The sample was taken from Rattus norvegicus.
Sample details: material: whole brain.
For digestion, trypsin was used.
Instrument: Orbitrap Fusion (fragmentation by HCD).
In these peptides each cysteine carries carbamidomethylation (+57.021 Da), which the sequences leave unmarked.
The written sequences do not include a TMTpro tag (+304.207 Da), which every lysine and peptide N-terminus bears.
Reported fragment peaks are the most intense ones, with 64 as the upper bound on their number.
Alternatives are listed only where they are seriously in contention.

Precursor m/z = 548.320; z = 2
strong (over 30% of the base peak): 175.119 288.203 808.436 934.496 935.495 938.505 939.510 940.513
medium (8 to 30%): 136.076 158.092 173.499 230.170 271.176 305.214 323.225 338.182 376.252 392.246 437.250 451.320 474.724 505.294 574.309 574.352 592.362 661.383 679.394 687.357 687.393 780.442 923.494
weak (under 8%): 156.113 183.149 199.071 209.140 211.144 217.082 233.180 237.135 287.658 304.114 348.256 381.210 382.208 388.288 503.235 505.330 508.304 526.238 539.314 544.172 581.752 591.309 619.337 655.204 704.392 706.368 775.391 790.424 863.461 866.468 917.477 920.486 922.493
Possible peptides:
- SLSSELR, confident, 98%
Formula: C40[13C]7H83N11[15N]2O16 | Bond coverage: 6 of 6 | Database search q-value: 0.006 | Organism: Rattus norvegicus | Neutral mass: 1094.625 Da
Fragment annotation: y1-17 158.092; y1 175.119; y2-17 271.176; y2 288.203; internal SSE 304.114; cleaved tag 305.214; b1 392.246; b2 505.330; precursor-18^2 539.314; b3-18 574.352; y5 591.309; b3 592.362; b4-18 661.383; b4 679.394; y6 704.392; a5 780.442; b5-18 790.424; b5 808.436